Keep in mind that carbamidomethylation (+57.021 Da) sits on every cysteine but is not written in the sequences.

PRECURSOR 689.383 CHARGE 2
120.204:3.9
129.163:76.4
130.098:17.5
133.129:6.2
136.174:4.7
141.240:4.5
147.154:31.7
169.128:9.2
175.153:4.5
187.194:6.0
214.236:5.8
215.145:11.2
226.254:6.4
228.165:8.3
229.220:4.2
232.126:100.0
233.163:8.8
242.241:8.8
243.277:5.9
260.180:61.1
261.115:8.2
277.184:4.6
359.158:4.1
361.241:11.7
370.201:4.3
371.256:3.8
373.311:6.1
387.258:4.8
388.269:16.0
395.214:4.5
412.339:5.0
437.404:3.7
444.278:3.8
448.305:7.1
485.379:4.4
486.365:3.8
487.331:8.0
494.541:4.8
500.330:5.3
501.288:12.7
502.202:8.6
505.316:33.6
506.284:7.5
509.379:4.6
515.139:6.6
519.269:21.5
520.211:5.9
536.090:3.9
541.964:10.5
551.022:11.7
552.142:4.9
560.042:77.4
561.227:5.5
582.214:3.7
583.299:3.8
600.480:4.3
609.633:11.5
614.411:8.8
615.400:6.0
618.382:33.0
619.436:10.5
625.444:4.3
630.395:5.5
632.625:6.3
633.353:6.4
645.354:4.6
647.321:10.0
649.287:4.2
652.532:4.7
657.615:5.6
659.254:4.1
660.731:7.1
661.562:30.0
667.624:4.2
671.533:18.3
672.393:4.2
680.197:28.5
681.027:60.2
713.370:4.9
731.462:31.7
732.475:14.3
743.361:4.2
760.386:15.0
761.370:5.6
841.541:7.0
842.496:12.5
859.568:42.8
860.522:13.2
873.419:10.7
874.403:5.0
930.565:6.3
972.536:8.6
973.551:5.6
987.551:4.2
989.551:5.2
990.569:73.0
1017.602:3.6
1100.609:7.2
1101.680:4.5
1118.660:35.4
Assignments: y3 +TLK at 361.241 | y6 +LGS at 618.382 | y7 +I at 731.462 | y9 +MQ at 990.569 | y10 +K at 1118.660 | b6 at 760.386 | y8-17 at 842.496 | y9-18 at 972.536 | y9-17 at 973.551 | b6-17 at 743.361
Assignment: CVKMQILGSTLK [highly likely, 90%]
Formula: C59H108N16O17S2
Share of listed intensity explained: 17%
Bonds covered: 5 of 11
Measured neutral mass: 1376.751 Da
Residues the ladder does not order: C1-V2, M4-Q5, L7-S9, T10-K12

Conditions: Experimental condition: run type: standard. These are HCD spectra. Source: synthetic peptides.